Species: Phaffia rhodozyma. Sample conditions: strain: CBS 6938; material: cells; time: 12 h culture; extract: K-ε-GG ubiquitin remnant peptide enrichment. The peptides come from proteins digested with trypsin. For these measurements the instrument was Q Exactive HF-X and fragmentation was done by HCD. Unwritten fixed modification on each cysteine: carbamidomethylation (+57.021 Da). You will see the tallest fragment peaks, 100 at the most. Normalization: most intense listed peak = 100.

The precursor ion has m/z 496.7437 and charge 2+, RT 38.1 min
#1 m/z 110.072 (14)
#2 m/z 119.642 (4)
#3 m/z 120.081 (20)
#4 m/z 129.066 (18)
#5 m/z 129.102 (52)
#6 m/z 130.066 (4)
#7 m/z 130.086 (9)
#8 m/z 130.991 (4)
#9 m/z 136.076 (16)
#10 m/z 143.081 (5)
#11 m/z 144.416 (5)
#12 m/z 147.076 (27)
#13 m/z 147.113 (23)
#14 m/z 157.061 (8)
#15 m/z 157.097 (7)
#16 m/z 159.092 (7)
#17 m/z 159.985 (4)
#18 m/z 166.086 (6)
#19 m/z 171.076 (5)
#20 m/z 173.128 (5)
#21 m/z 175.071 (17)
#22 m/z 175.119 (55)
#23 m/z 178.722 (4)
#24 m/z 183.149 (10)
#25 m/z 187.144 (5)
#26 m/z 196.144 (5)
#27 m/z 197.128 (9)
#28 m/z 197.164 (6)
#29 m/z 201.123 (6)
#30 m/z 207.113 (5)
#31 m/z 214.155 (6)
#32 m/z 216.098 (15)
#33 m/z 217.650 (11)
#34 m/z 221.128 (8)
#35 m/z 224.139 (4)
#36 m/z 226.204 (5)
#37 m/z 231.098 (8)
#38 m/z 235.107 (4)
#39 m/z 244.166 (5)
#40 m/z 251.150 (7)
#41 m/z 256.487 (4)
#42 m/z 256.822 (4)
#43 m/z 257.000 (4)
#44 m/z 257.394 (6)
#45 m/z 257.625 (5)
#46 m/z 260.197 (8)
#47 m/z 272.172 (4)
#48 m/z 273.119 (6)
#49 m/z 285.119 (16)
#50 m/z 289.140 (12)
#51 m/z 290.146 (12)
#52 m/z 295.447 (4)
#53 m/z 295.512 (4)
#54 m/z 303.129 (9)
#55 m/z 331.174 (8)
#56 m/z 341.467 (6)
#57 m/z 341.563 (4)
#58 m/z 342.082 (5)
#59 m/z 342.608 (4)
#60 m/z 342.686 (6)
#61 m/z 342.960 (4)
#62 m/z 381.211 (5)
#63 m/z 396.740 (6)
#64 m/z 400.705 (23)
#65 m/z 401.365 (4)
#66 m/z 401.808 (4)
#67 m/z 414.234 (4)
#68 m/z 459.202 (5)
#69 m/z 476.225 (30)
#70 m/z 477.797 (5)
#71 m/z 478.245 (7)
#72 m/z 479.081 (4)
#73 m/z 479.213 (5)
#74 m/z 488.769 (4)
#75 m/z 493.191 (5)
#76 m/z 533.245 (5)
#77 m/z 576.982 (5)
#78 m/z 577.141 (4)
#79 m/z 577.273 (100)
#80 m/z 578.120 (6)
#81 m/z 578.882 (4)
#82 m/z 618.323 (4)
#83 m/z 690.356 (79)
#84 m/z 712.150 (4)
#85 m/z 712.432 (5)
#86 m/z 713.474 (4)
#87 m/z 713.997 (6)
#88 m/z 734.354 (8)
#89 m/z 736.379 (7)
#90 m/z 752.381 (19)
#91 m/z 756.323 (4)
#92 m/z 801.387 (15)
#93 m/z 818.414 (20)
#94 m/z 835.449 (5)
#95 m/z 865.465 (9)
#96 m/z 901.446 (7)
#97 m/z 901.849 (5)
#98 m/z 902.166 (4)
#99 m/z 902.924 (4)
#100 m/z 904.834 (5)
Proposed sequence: SSQITWDR
Match confidence: 99%
Formula: C42H65N13O15 | Explained intensity: 44% | Bonds covered: 6 of 7 | Protein's organism: Phaffia rhodozyma | Neutral mass: 991.473 Da | Residues whose order the peaks leave open: none
Fragment annotation:
577.273,y4+
690.356,y5+
175.119,y1+
476.225,y3+
147.076,a2+
400.705,y6-H2O++
818.414,y6+
175.071,b2+
285.119,b3-H2O+
216.098,internal SQ
801.387,y6-NH3+
290.146,y2+
289.140,y4++
303.129,b3+
157.061,b2-H2O+
159.092,Imm-W
273.119,y2-NH3+
459.202,y3-NH3+